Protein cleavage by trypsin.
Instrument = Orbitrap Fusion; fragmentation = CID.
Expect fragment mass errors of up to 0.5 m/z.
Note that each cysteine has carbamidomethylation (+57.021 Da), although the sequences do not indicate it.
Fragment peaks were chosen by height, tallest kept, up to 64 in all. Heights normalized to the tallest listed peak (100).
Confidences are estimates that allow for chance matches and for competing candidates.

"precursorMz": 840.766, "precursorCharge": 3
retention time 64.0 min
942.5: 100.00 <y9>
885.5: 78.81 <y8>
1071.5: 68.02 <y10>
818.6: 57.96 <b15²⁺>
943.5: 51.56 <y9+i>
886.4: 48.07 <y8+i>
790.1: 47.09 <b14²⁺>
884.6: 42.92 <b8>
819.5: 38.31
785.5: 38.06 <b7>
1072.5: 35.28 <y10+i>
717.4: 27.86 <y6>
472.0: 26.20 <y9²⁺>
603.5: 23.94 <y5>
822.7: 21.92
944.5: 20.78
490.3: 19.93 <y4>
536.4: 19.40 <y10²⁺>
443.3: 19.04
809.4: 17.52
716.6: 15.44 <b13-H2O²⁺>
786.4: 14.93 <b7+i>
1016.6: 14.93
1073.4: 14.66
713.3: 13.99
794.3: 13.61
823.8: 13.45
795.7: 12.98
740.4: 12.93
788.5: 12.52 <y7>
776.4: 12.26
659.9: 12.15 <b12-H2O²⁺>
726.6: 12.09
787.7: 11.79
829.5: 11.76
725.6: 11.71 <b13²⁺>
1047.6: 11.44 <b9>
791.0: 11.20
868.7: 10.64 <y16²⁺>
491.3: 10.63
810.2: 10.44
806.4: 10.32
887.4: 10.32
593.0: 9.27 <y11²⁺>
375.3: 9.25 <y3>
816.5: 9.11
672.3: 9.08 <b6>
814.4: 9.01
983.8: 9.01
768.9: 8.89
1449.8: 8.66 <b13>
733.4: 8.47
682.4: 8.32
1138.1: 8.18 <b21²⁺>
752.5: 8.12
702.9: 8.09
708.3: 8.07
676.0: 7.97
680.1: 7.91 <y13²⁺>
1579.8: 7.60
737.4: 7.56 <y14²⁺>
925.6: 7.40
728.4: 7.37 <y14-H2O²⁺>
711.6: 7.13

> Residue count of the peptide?
It has 23 residues.

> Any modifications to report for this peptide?
None to report.

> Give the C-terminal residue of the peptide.
Residue: arginine (R).

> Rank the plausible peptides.
TKVDDLIVYDSSIEGPANIDEAR - 99%

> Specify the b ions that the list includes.
b6, b7, b8, b9, b13, b14, b15 and b21.